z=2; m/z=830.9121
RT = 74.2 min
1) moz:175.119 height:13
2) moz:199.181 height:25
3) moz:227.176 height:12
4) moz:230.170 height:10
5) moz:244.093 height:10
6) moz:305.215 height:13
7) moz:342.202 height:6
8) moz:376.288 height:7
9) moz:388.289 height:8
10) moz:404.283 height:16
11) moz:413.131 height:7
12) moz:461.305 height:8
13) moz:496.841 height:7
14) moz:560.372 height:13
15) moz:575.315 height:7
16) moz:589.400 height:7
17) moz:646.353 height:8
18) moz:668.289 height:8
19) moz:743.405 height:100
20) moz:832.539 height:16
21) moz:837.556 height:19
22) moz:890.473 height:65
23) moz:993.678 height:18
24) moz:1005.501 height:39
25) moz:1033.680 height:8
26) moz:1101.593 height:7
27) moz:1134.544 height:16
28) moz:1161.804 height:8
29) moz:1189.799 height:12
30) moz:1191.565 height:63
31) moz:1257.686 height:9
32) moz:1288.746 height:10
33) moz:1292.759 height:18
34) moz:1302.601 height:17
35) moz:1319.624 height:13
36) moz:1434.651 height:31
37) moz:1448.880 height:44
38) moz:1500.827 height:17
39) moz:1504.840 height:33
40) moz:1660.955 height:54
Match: ILDQGEDFPASELAR
ID confidence: 99%
Other candidates: none
Chemical formula: C72H113N19O26 | Precursor error: -0.5 ppm | Matched intensity: 51% | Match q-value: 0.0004 | Protein: Endoplasmic reticulum resident protein 29 (Erp29, P52555) | Taxon: Rattus norvegicus
Ions assigned:
* 175.12 = y1
* 199.18 = a2
* 227.18 = b2
* 244.09 = internal DQ
* 342.20 = b3
* 575.32 = y5
* 646.35 = y6
* 743.41 = y7
* 890.47 = y8
* 1005.50 = y9
* 1134.54 = y10
* 1191.57 = y11
* 1319.62 = y12
* 1434.65 = y13

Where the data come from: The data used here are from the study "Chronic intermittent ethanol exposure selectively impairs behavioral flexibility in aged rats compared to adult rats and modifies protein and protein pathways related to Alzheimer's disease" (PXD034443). The sample derives from Rattus norvegicus. Experimental condition: material: hippocampus; time: young adult (8 weeks old at start); tmt mix: ethanol gavage and water gavage rats; fraction: 5. Proteins were digested with trypsin. Instrument = Q Exactive HF.